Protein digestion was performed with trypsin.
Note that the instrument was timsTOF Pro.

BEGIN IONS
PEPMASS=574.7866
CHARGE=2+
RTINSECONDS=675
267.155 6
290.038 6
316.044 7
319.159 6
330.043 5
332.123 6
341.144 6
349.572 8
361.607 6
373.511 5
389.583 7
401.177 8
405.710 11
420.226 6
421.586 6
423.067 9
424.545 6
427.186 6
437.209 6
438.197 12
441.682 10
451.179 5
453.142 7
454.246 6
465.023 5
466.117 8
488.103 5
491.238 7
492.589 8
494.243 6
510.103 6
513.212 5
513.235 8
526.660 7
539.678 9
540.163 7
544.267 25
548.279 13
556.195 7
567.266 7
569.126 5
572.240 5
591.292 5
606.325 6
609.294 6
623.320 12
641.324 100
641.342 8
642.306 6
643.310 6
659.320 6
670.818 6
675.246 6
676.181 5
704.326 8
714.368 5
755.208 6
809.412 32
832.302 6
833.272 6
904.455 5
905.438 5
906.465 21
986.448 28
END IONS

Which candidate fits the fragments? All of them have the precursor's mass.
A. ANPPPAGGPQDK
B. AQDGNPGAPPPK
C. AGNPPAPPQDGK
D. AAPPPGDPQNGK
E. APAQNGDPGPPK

It is C, AGNPPAPPQDGK.

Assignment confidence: near certain, 99%
Assignments: {"319.159": "y3", "341.144": "int. PQD", "437.209": "b5", "438.197": "int. PPQD", "544.267": "y5", "623.320": "y6-H2O", "641.324": "y6", "809.412": "y8", "906.465": "y9"}